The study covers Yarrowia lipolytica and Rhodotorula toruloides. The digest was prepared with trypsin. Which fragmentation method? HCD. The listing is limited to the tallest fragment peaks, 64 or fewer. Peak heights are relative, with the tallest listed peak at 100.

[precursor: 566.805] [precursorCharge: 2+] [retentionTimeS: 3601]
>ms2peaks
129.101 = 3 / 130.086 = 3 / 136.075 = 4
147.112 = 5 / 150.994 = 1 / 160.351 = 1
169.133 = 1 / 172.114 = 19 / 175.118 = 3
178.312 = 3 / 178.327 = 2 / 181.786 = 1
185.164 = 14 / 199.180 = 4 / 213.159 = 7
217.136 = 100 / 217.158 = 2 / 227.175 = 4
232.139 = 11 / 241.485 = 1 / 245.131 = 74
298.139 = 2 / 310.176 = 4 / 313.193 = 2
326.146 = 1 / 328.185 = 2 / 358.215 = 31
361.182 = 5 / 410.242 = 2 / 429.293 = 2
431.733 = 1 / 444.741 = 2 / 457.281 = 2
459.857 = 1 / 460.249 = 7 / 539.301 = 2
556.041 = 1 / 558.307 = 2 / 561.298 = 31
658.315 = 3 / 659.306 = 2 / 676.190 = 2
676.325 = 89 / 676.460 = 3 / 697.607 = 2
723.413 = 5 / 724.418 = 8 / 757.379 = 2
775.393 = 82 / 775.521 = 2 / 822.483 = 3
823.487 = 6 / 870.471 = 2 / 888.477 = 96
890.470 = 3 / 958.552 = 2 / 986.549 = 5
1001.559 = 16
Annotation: 175.118 -> y1; 232.139 -> y2; 361.182 -> y3; 460.249 -> y4; 561.298 -> y5; 676.325 -> y6; 775.393 -> y7; 888.477 -> y8; 444.741 -> y8 2+; 1001.559 -> y9; 245.131 -> b2; 358.215 -> b3; 457.281 -> b4; 658.315 -> y6-H2O; 757.379 -> y7-H2O; 870.471 -> y8-H2O; 217.136 -> a2; 185.164 -> internal LV-CO; 199.180 -> internal LL-CO; 213.159 -> internal LV; 227.175 -> internal LL; 328.185 -> internal LVD
Top candidate: MLLVDTVEGR [99%]
Modifications: none
Explained intensity: 84%
Bonds covered: 9 of 9
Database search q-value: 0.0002
Measured neutral mass: 1131.595 Da